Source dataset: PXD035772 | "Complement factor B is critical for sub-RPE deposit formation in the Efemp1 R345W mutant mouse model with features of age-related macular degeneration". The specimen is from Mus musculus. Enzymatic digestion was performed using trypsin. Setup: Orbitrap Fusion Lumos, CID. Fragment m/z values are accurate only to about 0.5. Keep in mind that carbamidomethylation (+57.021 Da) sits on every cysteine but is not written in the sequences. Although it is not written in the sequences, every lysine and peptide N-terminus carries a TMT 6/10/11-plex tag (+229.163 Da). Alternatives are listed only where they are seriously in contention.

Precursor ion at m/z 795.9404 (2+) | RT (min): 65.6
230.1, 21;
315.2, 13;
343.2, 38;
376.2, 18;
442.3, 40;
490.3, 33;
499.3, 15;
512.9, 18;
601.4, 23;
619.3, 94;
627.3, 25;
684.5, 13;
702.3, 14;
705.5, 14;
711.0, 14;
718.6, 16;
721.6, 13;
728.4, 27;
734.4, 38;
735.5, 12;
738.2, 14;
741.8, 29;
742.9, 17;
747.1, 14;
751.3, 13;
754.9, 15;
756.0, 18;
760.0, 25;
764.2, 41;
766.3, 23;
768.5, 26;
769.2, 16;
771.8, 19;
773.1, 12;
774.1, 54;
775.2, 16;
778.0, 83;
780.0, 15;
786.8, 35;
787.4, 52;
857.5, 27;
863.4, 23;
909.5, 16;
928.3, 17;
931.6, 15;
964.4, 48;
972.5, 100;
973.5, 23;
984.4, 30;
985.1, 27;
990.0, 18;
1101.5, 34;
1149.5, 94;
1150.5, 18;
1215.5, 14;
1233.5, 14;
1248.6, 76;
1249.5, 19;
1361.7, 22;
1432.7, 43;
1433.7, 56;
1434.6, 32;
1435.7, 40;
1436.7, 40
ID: LVGQTEDENK (prob. 99%)
Modifications: only the fixed ones; Monoisotopic mass: 1589.8666 Da; Matched intensity: 47%; Cleavages seen: 9 of 9; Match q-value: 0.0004; Protein match: Zinc finger and BTB domain-containing protein 44 (Zbtb44, Q8R0A2); Location: 60-69; Precursor neutral mass: 1589.866 Da; Stretches of unproven order: none
What each peak is:
376.2: y(1)
490.3: y(2)
619.3: y(3)
734.4: y(4)
863.4: y(5)
964.4: y(6)
1149.5: y(8)
1248.6: y(9)
343.2: b(1)
442.3: b(2)
499.3: b(3)
627.3: b(4)
728.4: b(5)
857.5: b(6)
972.5: b(7)
1101.5: b(8)
1215.5: b(9)
601.4: y(3)-H2O
315.2: a(1)
786.8: parent-H2O 2+
735.5: y(4) isotope
973.5: b(7) isotope
1150.5: y(8) isotope
1249.5: y(9) isotope